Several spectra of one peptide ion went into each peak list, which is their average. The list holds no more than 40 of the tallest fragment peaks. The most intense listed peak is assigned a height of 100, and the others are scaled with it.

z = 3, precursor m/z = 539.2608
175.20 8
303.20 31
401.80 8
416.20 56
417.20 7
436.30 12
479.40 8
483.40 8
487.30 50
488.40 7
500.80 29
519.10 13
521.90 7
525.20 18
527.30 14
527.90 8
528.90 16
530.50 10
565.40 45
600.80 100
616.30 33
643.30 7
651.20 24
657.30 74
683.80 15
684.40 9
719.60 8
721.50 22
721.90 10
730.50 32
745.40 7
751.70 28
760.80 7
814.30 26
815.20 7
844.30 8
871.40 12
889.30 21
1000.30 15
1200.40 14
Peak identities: 175.20 y1 +R, 303.20 y2 +K, 416.20 y3 +L, 487.30 y4 +A, 616.30 y5 +E, 751.70 y13(2+), 1000.30 b9, 500.80 b9(2+), 565.40 b10(2+) +E, 1200.40 b11 +A, 600.80 b11(2+), 657.30 b12(2+) +L, 721.50 b13(2+) +K, 417.20 y3 M+1, 488.40 y4 M+1
Putative IDs:
- NTEMGHC[+57.0215]LGEALKR, probability 90%
PTMs: carbamidomethylation on C7 | Formula: C65H110N22O22S2 | Calculated monoisotopic mass: 1614.7606 Da | Bond coverage: 6 of 13 | Residues the ladder does not order: T2-G9

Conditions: This one is from Rattus norvegicus. MS2 fragmentation method: CID. Expect fragment mass errors of up to 0.5 m/z.